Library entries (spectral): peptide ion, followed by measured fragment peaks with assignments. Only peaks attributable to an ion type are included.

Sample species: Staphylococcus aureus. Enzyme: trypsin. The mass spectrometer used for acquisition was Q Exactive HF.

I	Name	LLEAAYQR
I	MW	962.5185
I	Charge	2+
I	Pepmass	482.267
m/e,int,assignment
84.045,4.73,immonium E-H2O
86.097,100.00,immonium L/I
101.071,6.77,immonium Q
102.056,3.85,immonium E
136.076,17.35,immonium Y
158.093,3.08,y1-NH3
175.119,16.85,y1
199.181,39.67,a2
201.087,3.54,int. EA
215.139,4.21,int. LE-CO
227.175,10.16,b2
243.134,3.07,int. LE
272.123,3.56,int. EAA
286.151,6.64,y2-NH3
292.129,4.34,int. YQ
303.178,5.08,y2
449.214,3.02,y3-NH3
466.241,5.04,y3
537.278,6.98,y4
608.315,17.09,y5
719.346,2.74,y6-H2O
737.358,21.59,y6
850.445,2.91,y7
Confidence: 99%

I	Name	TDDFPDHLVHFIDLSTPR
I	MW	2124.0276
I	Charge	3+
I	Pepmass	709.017
m/e,int,assignment
175.119,13.16,y1
189.087,28.15,a2
201.124,7.46,int. LS
217.082,58.25,b2
223.156,11.57,int. HL-CO
251.151,18.33,int. HL
253.093,14.04,int. DH
255.145,29.54,y2-NH3
257.140,10.61,int. HF-CO
272.173,14.47,y2
285.135,14.07,int. HF
314.098,15.73,b3-H2O
332.109,100.00,b3
350.146,41.67,int. PDH
350.219,10.72,int. HLV
366.177,12.18,int. DHL
460.252,17.76,y4
463.230,33.81,int. PDHL
543.289,7.95,y9^2+
562.299,23.43,int. PDHLV
573.336,90.43,y5
688.363,62.26,y6
699.357,15.00,int. PDHLVH
717.897,11.12,y12^2+
719.351,10.46,b12^2+
801.447,56.01,y7
823.937,13.12,y14^2+
828.317,7.98,b7
941.399,10.49,b8
948.515,62.94,y8
1040.468,16.80,b9
1085.574,80.71,y9
1184.643,49.66,y10
1297.729,19.75,y11
Confidence: 99%

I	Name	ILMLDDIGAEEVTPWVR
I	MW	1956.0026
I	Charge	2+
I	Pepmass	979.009
m/e,int,assignment
159.092,2.62,immonium W
175.119,19.31,y1
183.113,3.40,int. VT-H2O
199.181,38.16,a2
201.123,5.78,int. VT
217.137,22.52,int. LM-CO
227.176,65.62,b2
229.119,6.39,int. LD
245.132,19.92,int. LM
256.144,2.84,int. PW-CO
257.161,2.20,y2-NH3
274.187,3.13,y2
284.140,9.52,int. PW
286.139,2.20,int. DIG
344.145,19.47,int. LDD
358.216,17.49,b3
360.159,11.10,int. MLD
383.209,2.97,int. PWV
443.242,2.18,y3-NH3
457.229,8.44,int. LDDI
473.243,6.11,int. LMLD
475.186,20.45,int. MLDD
540.293,16.86,y4-NH3
557.320,44.14,y4
641.341,3.43,y5-NH3
658.367,20.32,y5
673.358,2.16,a6
683.343,2.95,b6-H2O
701.354,7.26,b6
757.436,17.64,y6
868.473,2.22,y7-H2O
886.478,21.57,y7
997.514,2.73,y8-H2O
1015.521,24.46,y8
1086.558,20.52,y9
1125.570,3.24,y10-H2O
1143.579,100.00,y10
1256.664,28.12,y11
1371.691,20.41,y12
1486.718,26.64,y13
1599.801,14.06,y14
1730.845,7.59,y15
Confidence: 99%

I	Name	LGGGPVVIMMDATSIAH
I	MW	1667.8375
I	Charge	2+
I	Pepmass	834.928
m/e,int,assignment
143.118,34.16,a2
156.077,100.00,y1
171.113,23.90,b2
209.103,14.73,y2-H2O
212.103,23.08,int. GGP
227.114,55.71,y2
228.134,30.08,b3
254.150,16.97,int. GPV
296.197,33.42,int. PVV
311.172,24.15,int. GGPV
340.200,38.84,y3
378.116,14.87,int. MMD
427.232,22.46,y4
453.282,38.62,a6
481.278,24.10,b6
552.351,13.87,a7
580.347,14.95,b7
599.315,19.97,y6
845.383,21.63,y8
976.420,31.45,y9
1089.505,30.42,y10
1188.573,15.99,y11
Confidence: 99%